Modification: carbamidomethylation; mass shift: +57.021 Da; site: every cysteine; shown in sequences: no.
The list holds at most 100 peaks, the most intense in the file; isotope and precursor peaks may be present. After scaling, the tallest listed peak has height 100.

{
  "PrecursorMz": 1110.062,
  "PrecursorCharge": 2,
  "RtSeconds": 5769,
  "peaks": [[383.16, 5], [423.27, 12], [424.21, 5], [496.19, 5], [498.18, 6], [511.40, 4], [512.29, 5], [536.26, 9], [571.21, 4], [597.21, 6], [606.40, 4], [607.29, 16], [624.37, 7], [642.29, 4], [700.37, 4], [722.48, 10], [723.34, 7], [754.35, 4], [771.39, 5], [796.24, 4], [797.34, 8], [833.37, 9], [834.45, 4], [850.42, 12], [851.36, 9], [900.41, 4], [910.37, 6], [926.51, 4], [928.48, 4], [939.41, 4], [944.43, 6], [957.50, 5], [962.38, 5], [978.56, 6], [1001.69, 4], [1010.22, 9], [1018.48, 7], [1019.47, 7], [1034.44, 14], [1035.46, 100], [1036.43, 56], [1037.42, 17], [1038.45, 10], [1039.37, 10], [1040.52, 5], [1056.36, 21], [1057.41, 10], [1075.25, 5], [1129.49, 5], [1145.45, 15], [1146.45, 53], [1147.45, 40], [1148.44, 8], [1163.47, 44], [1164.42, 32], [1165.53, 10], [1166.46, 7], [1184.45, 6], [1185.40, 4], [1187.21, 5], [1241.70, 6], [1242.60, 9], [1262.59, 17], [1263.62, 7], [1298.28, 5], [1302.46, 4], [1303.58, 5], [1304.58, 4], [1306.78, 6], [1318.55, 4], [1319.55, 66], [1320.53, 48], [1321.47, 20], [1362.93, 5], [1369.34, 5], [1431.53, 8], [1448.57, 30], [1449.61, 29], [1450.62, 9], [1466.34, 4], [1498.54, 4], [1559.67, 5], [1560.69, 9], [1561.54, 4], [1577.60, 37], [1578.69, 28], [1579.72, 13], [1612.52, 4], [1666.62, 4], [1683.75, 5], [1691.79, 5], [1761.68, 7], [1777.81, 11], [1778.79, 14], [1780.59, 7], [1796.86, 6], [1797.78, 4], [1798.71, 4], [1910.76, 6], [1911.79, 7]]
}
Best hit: AELQSIEEGVQGQQDALNSAK(+4)
P(correct): 99%
Also possible: none close
Intensity explained: 74%
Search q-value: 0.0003
Protein: Conserved oligomeric Golgi complex subunit 1 (COG1, Q8WTW3)
Species: Homo sapiens
Neutral mass: 2218.109 Da
Residues the ladder does not order: A1-E2, L3-Q4, S5-I6, S19-K21
Ions assigned: 423.27 is y4, 512.29 is b5-NH3, 536.26 is y5, 607.29 is y6, 624.37 is b6-H2O, 642.29 is b6, 722.48 is y7, 754.35 is b7-NH3, 771.39 is b7, 833.37 is y8-NH3, 834.45 is y8-NH3 M+1, 850.42 is y8, 900.41 is b8, 939.41 is b9-H2O, 957.50 is b9, 978.56 is y9, 1010.22 is y19 2+, 1018.48 is y10-NH3, 1035.46 is y10, 1036.43 is y10 M+1, 1039.37 is b10-NH3, 1040.52 is b10-NH3 M+1, 1056.36 is b10, 1057.41 is b10 M+1, 1145.45 is y11-H2O, 1146.45 is y11-NH3, 1147.45 is y11-NH3 M+1, 1163.47 is y11, 1164.42 is y11 M+1, 1184.45 is b11, 1185.40 is b11 M+1, 1241.70 is b12, 1262.59 is y12, 1263.62 is y12 M+1, 1319.55 is y13, 1320.53 is y13 M+1, 1431.53 is y14-NH3, 1448.57 is y14, 1449.61 is y14 M+1, 1559.67 is y15-H2O, 1560.69 is y15-NH3, 1561.54 is y15-NH3 M+1, 1577.60 is y15, 1578.69 is y15 M+1, 1612.52 is b15, 1666.62 is b16-NH3, 1683.75 is b16, 1777.81 is y17, 1778.79 is b17-H2O, 1796.86 is b17, 1797.78 is b17 M+1, 1910.76 is b18, 1911.79 is b18 M+1

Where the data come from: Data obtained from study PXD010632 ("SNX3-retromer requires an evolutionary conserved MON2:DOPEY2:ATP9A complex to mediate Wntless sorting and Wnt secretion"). Sample origin: Homo sapiens. Peptides were produced with trypsin as the protease. Instrument: LTQ Orbitrap Velos (fragmentation by CID). Fragment m/z values are accurate only to about 0.5.